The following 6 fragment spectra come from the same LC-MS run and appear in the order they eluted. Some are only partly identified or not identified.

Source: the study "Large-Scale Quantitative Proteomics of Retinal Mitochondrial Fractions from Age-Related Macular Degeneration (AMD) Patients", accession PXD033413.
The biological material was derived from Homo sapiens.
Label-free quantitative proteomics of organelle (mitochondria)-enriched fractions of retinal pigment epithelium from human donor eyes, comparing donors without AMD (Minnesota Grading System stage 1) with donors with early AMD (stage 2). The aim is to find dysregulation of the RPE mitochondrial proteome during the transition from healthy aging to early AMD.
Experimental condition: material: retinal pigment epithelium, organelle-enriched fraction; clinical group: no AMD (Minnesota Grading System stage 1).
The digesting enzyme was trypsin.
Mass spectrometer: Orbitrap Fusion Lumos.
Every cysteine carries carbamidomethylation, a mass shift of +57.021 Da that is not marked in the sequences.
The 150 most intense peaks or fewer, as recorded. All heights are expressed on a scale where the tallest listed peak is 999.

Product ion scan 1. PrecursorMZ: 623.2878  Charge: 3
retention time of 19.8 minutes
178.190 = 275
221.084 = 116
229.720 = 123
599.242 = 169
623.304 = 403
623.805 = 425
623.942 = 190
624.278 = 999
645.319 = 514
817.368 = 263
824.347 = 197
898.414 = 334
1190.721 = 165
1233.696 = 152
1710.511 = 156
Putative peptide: TGSHSEPQARGDPGDQTK
Match probability: 60%
Lower-ranked matches: none of these (40%)
Fragment assignments:
| m/z | ion |
|---|---|
| 645.32 | y6 |
| 817.37 | y8 |
| 824.35 | b8 |
| 599.24 | b6 |

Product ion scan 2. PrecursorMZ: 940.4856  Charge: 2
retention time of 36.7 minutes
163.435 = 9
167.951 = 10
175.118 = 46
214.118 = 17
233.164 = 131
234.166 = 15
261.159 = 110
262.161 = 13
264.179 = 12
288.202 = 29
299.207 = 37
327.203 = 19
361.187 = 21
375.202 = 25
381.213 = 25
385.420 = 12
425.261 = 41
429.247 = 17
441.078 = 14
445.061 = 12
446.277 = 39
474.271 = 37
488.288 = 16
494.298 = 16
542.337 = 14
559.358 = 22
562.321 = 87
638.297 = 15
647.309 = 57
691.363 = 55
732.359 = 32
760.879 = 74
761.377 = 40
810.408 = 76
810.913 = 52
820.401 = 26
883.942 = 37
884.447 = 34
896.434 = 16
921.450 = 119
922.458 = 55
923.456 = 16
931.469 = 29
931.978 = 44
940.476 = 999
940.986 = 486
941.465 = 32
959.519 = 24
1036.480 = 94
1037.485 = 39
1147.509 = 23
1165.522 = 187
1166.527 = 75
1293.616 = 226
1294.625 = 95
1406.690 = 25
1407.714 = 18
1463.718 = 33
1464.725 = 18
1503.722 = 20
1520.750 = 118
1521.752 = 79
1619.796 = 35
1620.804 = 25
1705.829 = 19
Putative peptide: IFVGGIKEDTEEHHLR
Match probability: 50%
Lower-ranked matches: LFVGGIKEDTEEHHLR (50%)
Fragment assignments (top candidate):
| m/z | ion |
|---|---|
| 1293.62 | y10 |
| 1165.52 | y9 |
| 233.16 | a2 |
| 921.45 | y7 |
| 1520.75 | y13 |
| 261.16 | b2 |
| 1294.63 | y10 isotope |
| 1036.48 | y8 |
| 562.32 | y4 |
| 1521.75 | y13 isotope |
| 810.41 | y14^2 |
| 1166.53 | y9 isotope |
| 760.88 | y13^2 |
| 647.31 | y10^2 |
| 691.36 | y5 |
| 922.46 | y7 isotope |
| 810.91 | y14^2 isotope |
| 175.12 | y1 |
| 931.98 | precursor-NH3^2 |
| 425.26 | y3 |
| 761.38 | y13^2 isotope |
| 446.28 | a5 |
| 1037.49 | y8 isotope |
| 474.27 | b5 |
| 883.94 | y15^2 |
| 299.21 | int. GIK |
| 1619.80 | y14 |
| 884.45 | y15^2 isotope |
| 1463.72 | y12 |
| 732.36 | y12^2 |
| 288.20 | y2 |
| 931.47 | precursor-H2O^2 |
| 820.40 | y6 |
| 1620.80 | y14 isotope |
| 1406.69 | y11 |
| 959.52 | b9 |
| 1147.51 | y9-H2O |
| 361.19 | int. FVGG |
| 1503.72 | y13-NH3 |
| 327.20 | int. VGGI |
| 1705.83 | b15 |
| 1464.73 | y12 isotope |
| 214.12 | int. VGG |
| 923.46 | y7 2nd isotope |
| 638.30 | y10-H2O^2 |
| 234.17 | a2 isotope |
| 262.16 | b2 isotope |

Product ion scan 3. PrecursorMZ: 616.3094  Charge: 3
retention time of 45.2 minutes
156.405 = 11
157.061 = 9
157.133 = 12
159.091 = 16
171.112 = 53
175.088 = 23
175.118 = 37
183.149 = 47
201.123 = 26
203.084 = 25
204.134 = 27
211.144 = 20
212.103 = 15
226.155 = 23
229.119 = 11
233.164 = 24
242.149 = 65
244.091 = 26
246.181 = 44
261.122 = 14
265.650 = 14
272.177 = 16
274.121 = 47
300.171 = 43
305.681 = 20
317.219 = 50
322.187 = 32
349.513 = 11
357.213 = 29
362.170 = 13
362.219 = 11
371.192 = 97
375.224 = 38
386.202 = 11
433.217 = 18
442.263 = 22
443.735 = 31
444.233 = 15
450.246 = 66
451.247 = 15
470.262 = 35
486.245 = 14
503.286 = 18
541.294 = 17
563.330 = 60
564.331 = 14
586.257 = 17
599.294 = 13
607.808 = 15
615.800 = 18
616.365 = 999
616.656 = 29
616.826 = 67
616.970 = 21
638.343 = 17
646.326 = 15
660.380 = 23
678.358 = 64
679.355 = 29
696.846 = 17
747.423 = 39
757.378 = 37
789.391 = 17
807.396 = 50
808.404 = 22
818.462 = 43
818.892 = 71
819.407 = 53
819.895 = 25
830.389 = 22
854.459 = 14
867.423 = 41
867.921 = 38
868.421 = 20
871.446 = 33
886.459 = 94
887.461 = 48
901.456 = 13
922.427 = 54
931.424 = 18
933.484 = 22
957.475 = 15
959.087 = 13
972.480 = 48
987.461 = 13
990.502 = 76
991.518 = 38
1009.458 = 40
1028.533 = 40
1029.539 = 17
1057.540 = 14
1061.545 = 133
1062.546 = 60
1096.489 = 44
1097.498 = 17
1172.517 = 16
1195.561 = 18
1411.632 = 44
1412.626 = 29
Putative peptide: LPPKSEVSSDEDIQFR
Match probability: 99%
Lower-ranked matches: none found
Taxon: Homo sapiens
Fragment assignments:
| m/z | ion |
|---|---|
| 818.89 | y14^2 |
| 450.25 | y3 |
| 678.36 | y5 |
| 563.33 | y4 |
| 922.43 | y7 |
| 807.40 | y6 |
| 183.15 | a2 |
| 1096.49 | y9 |
| 1411.63 | y12 |
| 867.42 | y15^2 |
| 1009.46 | y8 |
| 867.92 | y15^2 isotope |
| 175.12 | y1 |
| 322.19 | y2 |
| 1412.63 | y12 isotope |
| 679.36 | y5 isotope |
| 808.40 | y6 isotope |
| 868.42 | y15^2 2nd isotope |
| 211.14 | b2 |
| 433.22 | y3-NH3 |
| 1195.56 | y10 |
| 541.29 | int. PKSEV |
| 1097.50 | y9 isotope |
| 789.39 | y6-H2O |
| 451.25 | y3 isotope |
| 564.33 | y4 isotope |
Apparently also in the isolation window: AVAGDASESALLK/2 at m/z 616.33, with b2 171.11, b3 242.15, y7 747.42, y8 818.46, y9 933.48, y11 1061.55

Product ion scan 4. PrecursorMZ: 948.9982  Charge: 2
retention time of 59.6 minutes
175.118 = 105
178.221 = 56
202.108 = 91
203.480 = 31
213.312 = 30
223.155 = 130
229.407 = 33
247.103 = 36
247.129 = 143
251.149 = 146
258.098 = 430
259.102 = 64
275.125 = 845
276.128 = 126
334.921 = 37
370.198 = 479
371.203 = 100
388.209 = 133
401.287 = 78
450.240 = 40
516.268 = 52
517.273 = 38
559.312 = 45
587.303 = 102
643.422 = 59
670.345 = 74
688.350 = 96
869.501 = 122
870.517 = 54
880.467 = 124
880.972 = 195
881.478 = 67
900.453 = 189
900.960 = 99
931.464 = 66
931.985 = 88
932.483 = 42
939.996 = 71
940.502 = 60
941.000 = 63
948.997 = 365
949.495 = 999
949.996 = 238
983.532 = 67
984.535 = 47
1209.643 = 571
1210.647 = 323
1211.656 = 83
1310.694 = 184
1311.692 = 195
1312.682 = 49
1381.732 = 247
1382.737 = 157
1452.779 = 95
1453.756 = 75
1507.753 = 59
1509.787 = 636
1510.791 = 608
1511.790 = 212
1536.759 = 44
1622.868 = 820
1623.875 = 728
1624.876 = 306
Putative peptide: HHLGAATPENPEIELLR
Match probability: 99%
Lower-ranked matches: none found
Taxon: Homo sapiens
Fragment assignments:
| m/z | ion |
|---|---|
| 275.13 | b2 |
| 1622.87 | y15 |
| 1623.88 | y15 isotope |
| 1509.79 | y14 |
| 1510.79 | y14 isotope |
| 1209.64 | y10 |
| 370.20 | b3-H2O |
| 949.00 | precursor^2 |
| 1210.65 | y10 isotope |
| 1624.88 | y15 2nd isotope |
| 1381.73 | y12 |
| 1511.79 | y14 2nd isotope |
| 880.97 | y16^2 isotope |
| 1311.69 | y11 isotope |
| 1310.69 | y11 |
| 1382.74 | y12 isotope |
| 251.15 | int. HL |
| 247.13 | a2 |
| 388.21 | b3 |
| 223.16 | int. HL-CO |
| 276.13 | b2 isotope |
| 880.47 | y16^2 |
| 869.50 | y7 |
| 175.12 | y1 |
| 587.30 | b6 |
| 371.20 | b3-H2O isotope |
| 688.35 | b7 |
| 1452.78 | y13 |
| 1211.66 | y10 2nd isotope |
| 401.29 | y3 |
| 670.35 | b7-H2O |
| 940.00 | precursor-H2O^2 |
| 881.48 | y16^2 2nd isotope |
| 941.00 | precursor-H2O^2 2nd isotope |
| 940.50 | precursor-H2O^2 isotope |
| 516.27 | b5 |
| 559.31 | a6 |

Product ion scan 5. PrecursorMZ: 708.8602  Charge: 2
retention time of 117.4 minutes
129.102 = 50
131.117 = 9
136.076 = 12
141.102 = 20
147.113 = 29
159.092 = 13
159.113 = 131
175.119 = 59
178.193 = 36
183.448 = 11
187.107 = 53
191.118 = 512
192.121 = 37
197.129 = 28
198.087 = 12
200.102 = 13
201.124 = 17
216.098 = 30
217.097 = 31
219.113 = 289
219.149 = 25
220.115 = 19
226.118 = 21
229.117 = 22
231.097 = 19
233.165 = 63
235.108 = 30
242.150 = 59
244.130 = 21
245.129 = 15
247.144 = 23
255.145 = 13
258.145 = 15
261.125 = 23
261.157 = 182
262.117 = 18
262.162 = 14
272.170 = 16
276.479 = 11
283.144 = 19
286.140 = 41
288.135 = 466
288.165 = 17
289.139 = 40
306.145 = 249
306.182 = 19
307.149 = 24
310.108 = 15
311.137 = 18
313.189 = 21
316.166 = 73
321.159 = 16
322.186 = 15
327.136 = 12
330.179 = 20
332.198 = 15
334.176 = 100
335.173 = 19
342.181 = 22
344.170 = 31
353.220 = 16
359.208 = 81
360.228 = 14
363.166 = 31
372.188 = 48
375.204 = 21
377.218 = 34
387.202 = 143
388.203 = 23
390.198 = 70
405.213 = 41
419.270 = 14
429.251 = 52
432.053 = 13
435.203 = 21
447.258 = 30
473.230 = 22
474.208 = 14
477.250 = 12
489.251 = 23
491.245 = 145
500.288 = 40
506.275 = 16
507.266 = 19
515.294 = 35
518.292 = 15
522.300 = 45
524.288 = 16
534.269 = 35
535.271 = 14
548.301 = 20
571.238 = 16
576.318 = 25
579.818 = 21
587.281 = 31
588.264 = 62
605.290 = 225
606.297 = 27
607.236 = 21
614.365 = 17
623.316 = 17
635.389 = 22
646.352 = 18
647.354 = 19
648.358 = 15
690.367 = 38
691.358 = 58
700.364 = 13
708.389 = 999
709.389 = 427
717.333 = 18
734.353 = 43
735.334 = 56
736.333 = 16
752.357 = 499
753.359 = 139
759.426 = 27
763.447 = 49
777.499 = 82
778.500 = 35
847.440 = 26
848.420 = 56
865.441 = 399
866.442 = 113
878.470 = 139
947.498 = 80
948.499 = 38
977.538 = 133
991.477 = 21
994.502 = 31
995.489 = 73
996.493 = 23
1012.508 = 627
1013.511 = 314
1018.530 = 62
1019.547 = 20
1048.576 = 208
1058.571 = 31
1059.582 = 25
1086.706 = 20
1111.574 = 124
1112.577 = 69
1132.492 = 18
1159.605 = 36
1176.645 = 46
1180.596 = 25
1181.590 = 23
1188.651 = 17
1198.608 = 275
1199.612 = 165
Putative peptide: AFSVFLFNTENK
Match probability: 99%
Lower-ranked matches: none found
Taxon: Homo sapiens
Fragment assignments:
| m/z | ion |
|---|---|
| 1012.51 | y8 |
| 191.12 | a2 |
| 752.36 | y6 |
| 288.14 | b3-H2O |
| 865.44 | y7 |
| 1013.51 | y8 isotope |
| 219.11 | b2 |
| 1198.61 | y10 |
| 306.15 | b3 |
| 605.29 | y5 |
| 261.16 | y2 |
| 1199.61 | y10 isotope |
| 491.25 | y4 |
| 387.20 | b4-H2O |
| 753.36 | y6 isotope |
| 159.11 | int. SV-CO |
| 1111.57 | y9 |
| 866.44 | y7 isotope |
| 334.18 | int. FSV |
| 316.17 | int. FSV-H2O |
| 995.49 | y8-NH3 |
| 390.20 | y3 |
| 1112.58 | y9 isotope |
| 588.26 | y5-NH3 |
| 848.42 | y7-NH3 |
| 735.33 | y6-NH3 |
| 187.11 | int. SV |
| 129.10 | y1-H2O |
| 372.19 | y3-H2O |
| 734.35 | y6-H2O |
| 405.21 | b4 |
| 289.14 | b3-H2O isotope |
| 192.12 | a2 isotope |
| 534.27 | b5-H2O |
| 377.22 | a4 |
| 587.28 | y5-H2O |
| 994.50 | y8-H2O |
| 363.17 | int. FNT |
| 217.10 | int. FS-H2O |
| 216.10 | int. NT |
| 447.26 | int. SVFL |
| 235.11 | int. FS |
| 147.11 | y1 |
| 606.30 | y5 isotope |
| 219.15 | int. VF-CO |
| 1180.60 | y10-H2O |
| 307.15 | b3 isotope |
| 247.14 | int. VF |
| 1181.59 | y10-H2O isotope |
| 388.20 | b4-H2O isotope |
| 996.49 | y8-NH3 isotope |
| 473.23 | y4-H2O |
| 244.13 | y2-NH3 |
| 375.20 | int. LFN |
| 647.35 | b6-H2O |
| 220.12 | b2 isotope |
| 231.10 | int. TE |
| 262.12 | int. FN |
| 736.33 | y6-NH3 isotope |
| 648.36 | b6-H2O isotope |
| 360.23 | int. VFL |
| 535.27 | b5-H2O isotope |
| 262.16 | y2 isotope |
| 198.09 | int. NT-H2O |

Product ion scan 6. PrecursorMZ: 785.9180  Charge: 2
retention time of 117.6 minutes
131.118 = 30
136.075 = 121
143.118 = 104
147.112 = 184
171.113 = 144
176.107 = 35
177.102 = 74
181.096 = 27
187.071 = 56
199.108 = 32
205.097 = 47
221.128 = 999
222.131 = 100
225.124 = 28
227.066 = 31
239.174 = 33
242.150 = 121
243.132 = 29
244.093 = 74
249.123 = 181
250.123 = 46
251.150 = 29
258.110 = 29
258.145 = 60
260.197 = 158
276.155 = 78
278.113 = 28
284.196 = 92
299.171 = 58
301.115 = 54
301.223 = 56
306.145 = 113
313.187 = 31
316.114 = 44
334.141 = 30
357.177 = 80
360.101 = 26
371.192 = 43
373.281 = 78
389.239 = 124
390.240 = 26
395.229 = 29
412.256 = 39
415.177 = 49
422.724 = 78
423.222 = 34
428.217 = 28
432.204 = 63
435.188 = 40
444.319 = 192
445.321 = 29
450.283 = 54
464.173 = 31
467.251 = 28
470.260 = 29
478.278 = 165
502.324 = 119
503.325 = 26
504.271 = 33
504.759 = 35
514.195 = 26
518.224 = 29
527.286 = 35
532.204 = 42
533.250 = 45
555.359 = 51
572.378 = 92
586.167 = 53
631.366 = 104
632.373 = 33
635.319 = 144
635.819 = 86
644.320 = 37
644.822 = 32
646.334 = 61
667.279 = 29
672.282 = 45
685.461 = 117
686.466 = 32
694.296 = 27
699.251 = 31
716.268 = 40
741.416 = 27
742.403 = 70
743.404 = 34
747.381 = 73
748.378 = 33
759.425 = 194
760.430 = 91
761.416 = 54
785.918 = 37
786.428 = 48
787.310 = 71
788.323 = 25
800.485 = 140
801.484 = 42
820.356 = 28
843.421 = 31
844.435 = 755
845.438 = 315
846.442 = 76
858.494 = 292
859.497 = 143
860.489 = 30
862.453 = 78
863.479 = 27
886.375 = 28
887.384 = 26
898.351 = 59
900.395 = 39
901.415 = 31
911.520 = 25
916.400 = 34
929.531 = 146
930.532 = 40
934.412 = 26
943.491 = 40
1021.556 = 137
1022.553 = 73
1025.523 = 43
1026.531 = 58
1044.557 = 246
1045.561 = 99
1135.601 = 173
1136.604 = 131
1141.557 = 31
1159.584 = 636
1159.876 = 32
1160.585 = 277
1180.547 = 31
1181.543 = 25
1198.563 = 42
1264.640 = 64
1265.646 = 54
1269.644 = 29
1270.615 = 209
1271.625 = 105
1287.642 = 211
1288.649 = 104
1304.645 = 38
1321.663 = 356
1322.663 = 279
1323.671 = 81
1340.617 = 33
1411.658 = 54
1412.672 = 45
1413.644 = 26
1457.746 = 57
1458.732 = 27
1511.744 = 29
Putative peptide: LGLQDDEDLQALLK
Match probability: 99%
Lower-ranked matches: none found
Taxon: Homo sapiens
Fragment assignments:
| m/z | ion |
|---|---|
| 1159.58 | y10 |
| 1160.59 | y10 isotope |
| 1044.56 | y9 |
| 1287.64 | y11 |
| 1270.62 | y11-NH3 |
| 444.32 | y4 |
| 147.11 | y1 |
| 260.20 | y2 |
| 929.53 | y8 |
| 635.32 | y11-H2O^2 |
| 171.11 | b2 |
| 800.49 | y7 |
| 685.46 | y6 |
| 1271.63 | y11-NH3 isotope |
| 1288.65 | y11 isotope |
| 143.12 | a2 |
| 1045.56 | y9 isotope |
| 284.20 | b3 |
| 572.38 | y5 |
| 635.82 | y11-H2O^2 isotope |
| 357.18 | int. LQD |
| 373.28 | y3 |
| 299.17 | int. GLQ |
| 1457.75 | y13 |
| 801.48 | y7 isotope |
| 1198.56 | b11 |
| 930.53 | y8 isotope |
| 412.26 | b4 |
| 785.92 | precursor^2 |
| 644.32 | y11^2 |
| 527.29 | b5 |
| 686.47 | y6 isotope |
| 644.82 | y11^2 isotope |
| 1180.55 | b11-H2O |
| 313.19 | int. LQA |
| 395.23 | b4-NH3 |
| 1269.64 | y11-H2O |
| 445.32 | y4 isotope |
| 428.22 | int. DLQA |
| 886.38 | b8 |
| 887.38 | b8 isotope |
| 360.10 | int. DDE |
| 911.52 | y8-H2O |
| 1181.54 | b11-H2O isotope |
Apparently also in the isolation window: HLGGIPWTYAEDAVPTLTPCR/3 at m/z 785.39, with b2 251.15, y3 432.20, b5 478.28, y4 533.25, y5 646.33, y6 747.38, y7 844.44, b8 862.45, b9 1025.52, b13 1411.66